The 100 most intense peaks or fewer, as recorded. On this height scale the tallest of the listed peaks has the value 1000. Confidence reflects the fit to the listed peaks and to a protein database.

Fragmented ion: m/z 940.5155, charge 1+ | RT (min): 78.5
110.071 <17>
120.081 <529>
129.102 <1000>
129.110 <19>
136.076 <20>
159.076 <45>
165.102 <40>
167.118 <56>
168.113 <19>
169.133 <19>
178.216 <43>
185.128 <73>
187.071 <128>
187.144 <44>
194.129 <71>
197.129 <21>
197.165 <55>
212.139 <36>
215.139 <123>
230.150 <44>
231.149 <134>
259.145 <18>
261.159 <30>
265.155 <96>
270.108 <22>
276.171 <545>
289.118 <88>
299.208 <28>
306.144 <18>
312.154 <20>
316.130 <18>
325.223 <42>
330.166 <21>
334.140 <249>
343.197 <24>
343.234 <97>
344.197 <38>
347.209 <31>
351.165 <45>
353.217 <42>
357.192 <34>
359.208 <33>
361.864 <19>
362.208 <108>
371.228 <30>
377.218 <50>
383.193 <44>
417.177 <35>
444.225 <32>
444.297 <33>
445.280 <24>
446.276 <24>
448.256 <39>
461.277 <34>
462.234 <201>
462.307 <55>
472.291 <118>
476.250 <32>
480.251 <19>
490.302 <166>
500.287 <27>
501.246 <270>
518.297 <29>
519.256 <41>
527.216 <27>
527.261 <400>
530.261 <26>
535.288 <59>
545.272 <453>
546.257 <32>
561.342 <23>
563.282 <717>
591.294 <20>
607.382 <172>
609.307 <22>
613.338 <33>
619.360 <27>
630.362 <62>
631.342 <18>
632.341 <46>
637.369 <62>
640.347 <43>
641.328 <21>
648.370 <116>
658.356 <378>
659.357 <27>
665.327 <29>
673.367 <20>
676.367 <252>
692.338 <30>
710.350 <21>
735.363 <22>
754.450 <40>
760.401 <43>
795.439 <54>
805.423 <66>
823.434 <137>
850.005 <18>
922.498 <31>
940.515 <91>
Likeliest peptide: DAFKTLFV
P(correct): 0.99
Alternative assignments: none
Modified residues: none; Calculated mass: 939.5066 Da; Precursor error: +1.8 ppm; From protein: U1 small nuclear ribonucleoprotein 70 kDa (SNRNP70, P08621); Taxon: Homo sapiens; Neutral mass: 939.508 Da
Peak assignments: 120.081 Imm-F, 159.076 a2, 187.071 b2, 265.155 y2, 306.144 a3, 325.223 internal KTL-H2O, 334.140 b3, 343.234 internal KTL, 344.197 internal TLF-H2O, 347.209 internal AFK, 359.208 internal FKT-H2O, 362.208 internal TLF, 377.218 internal FKT, 444.225 b4-H2O, 448.256 internal AFKT, 461.277 y4-H2O, 462.234 b4, 490.302 internal FKTL, 535.288 a5, 545.272 b5-H2O, 546.257 b5-NH3, 563.282 b5, 607.382 y5, 648.370 a6, 658.356 b6-H2O, 659.357 b6-H2O iso1, 676.367 b6, 754.450 y6, 795.439 a7, 805.423 b7-H2O, 823.434 b7, 922.498 p-H2O, 940.515 p

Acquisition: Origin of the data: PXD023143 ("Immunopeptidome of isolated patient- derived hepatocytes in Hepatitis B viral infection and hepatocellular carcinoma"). Sampled organism(s): Homo sapiens. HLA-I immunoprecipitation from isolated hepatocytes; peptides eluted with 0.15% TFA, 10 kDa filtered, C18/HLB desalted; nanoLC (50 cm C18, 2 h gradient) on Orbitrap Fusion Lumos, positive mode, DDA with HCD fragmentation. Undigested sample; no protease applied. Spectra were acquired by HCD fragmentation; the instrument was Orbitrap Fusion Lumos.